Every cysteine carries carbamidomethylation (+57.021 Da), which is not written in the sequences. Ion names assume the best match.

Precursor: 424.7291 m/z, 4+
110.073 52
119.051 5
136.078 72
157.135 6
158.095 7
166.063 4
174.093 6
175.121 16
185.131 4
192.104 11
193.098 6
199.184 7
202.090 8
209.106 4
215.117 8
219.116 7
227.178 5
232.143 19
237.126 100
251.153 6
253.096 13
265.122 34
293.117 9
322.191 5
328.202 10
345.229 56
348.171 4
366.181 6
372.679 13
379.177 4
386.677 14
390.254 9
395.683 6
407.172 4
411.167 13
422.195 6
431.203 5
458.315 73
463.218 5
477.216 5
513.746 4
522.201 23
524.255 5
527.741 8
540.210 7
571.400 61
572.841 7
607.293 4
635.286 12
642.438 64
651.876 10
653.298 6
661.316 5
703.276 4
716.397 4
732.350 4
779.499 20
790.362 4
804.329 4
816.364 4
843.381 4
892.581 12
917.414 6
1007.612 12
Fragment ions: immonium H (110.07), immonium Y (136.08), internal AL-CO (157.14), y1-NH3 (158.10), y1 (175.12), internal AL (185.13), internal LI-CO (199.18), internal HA (209.11), y2-NH3 (215.12), internal LI (227.18), y2 (232.14), a2 (237.13), internal IH (251.15), internal HD (253.10), b2 (265.12), internal YE (293.12), internal IHA (322.19), y3-NH3 (328.20), y3 (345.23), internal HDI (366.18), y7++ (390.25), internal GTHD (411.17), y4 (458.32), b9++ (527.74), y5 (571.40), y10++ (572.84), y6 (642.44), y12++ (651.88), y13++ (716.40), y7 (779.50), b7 (804.33), y8 (892.58), b8 (917.41), y9 (1007.61)
Plausible peptides: {"TYEGTHDIHALILGR": "99%"}
Modifications: none | Elemental formula: C75H118N22O23 | Monoisotopic mass: 1694.8740 Da | Matched intensity: 79% | From protein: Glutaryl-CoA dehydrogenase, mitochondrial (GCDH, Q92947) | Protein positions: 412-426 | Organism: Homo sapiens

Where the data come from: The sample originates from Homo sapiens. Method used for fragmentation: HCD.